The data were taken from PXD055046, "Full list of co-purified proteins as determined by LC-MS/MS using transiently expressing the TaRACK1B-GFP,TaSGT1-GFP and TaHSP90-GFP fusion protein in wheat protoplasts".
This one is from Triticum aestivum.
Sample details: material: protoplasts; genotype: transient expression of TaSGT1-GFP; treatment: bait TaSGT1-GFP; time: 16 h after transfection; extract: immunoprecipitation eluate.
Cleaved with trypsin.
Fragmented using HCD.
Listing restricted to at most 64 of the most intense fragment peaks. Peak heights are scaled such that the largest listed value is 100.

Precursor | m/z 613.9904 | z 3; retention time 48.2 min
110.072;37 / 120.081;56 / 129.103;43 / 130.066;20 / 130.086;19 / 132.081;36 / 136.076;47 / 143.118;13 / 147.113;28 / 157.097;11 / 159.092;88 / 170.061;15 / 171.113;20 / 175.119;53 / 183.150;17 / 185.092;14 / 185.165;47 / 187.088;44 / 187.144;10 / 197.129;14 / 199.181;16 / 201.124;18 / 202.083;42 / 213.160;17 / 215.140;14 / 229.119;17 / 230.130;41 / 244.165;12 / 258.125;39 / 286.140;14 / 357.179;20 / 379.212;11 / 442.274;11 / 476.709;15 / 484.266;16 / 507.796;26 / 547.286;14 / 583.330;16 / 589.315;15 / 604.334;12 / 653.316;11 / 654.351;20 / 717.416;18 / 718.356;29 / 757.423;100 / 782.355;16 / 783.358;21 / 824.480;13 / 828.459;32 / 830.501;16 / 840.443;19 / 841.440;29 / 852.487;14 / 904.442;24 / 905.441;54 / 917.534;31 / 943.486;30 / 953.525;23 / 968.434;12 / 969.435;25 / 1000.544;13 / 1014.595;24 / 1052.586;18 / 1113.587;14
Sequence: SNLSSGEIVEQLVHATR (prob. 90%)
Theoretical neutral mass: 1838.9486 Da | Precursor error: +0.4 ppm | Explained intensity: 14% | Cleavages seen: 7 of 16 | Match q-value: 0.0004
Fragment annotation: 110.072 is imm H | 175.119 is y_1 | 202.083 is b_2 | 484.266 is y_4 | 583.330 is y_5 | 824.480 is y_7 | 953.525 is y_8 | 1052.586 is y_9